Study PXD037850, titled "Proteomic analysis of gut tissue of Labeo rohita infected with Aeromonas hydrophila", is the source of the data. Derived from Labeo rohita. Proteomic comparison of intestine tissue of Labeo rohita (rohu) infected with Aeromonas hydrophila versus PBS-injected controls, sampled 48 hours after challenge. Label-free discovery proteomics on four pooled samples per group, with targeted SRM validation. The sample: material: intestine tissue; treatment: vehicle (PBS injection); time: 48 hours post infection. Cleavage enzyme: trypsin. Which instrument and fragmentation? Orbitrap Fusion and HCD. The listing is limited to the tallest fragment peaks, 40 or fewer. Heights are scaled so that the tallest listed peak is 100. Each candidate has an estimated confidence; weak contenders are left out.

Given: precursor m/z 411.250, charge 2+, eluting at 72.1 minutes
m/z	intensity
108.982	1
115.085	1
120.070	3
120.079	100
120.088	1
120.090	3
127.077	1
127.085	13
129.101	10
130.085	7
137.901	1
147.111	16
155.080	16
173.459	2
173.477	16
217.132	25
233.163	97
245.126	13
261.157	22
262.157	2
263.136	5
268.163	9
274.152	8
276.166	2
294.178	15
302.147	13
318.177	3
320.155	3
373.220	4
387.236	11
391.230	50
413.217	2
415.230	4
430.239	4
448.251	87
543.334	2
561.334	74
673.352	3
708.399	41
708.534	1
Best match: LFLGPFK
Estimated confidence: almost certain, 99%
PTMs: none
Share of listed intensity explained: 90%
Backbone bonds with an ion: 6 of 6
Order not shown by the fragments: none
Ion assignments:
* 147.111 = y(1)
* 294.178 = y(2)
* 391.230 = y(3)
* 448.251 = y(4)
* 561.334 = y(5)
* 708.399 = y(6)
* 261.157 = b(2)
* 129.101 = y(1)-H2O
* 130.085 = y(1)-NH3
* 276.166 = y(2)-H2O
* 373.220 = y(3)-H2O
* 430.239 = y(4)-H2O
* 233.163 = a(2)
* 127.085 = internal GP-CO
* 155.080 = internal GP
* 217.132 = internal PF-CO
* 245.126 = internal PF
* 268.163 = internal LGP
* 302.147 = internal GPF
* 318.177 = internal FLG
* 415.230 = internal FLGP
* 120.079 = immonium F